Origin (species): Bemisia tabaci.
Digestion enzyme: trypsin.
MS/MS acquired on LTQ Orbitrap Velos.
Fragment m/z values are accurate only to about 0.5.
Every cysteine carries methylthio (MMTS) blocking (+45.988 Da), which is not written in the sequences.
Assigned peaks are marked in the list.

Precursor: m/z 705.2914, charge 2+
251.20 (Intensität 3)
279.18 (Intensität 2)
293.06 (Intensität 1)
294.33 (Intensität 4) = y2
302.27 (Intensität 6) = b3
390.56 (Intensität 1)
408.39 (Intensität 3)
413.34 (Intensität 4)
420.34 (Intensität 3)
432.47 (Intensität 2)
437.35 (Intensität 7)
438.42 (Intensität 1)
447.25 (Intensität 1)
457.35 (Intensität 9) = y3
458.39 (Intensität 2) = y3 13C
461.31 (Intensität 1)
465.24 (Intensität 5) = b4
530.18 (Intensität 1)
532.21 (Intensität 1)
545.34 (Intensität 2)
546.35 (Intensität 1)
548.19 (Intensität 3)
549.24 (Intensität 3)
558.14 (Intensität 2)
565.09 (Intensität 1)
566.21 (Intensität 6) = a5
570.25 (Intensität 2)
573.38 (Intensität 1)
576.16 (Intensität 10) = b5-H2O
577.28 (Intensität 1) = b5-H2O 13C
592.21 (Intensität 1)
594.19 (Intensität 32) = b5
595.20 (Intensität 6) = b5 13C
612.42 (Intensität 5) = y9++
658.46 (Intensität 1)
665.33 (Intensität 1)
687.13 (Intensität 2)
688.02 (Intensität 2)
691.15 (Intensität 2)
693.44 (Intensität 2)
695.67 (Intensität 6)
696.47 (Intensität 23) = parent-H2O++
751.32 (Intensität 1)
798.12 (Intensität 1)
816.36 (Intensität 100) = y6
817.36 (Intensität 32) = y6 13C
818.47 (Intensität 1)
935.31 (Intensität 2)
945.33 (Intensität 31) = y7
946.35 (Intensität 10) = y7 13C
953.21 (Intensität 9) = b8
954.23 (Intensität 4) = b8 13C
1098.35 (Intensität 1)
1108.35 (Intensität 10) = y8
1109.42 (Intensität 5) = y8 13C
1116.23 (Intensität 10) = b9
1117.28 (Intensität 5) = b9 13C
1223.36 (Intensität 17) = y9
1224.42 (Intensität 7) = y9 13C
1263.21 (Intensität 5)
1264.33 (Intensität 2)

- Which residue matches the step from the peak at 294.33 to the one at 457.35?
  Measured gap 163.02 versus residue mass 163.06: a match to tyrosine (Y).

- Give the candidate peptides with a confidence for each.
  1. GEDYEPCLYFK - 99%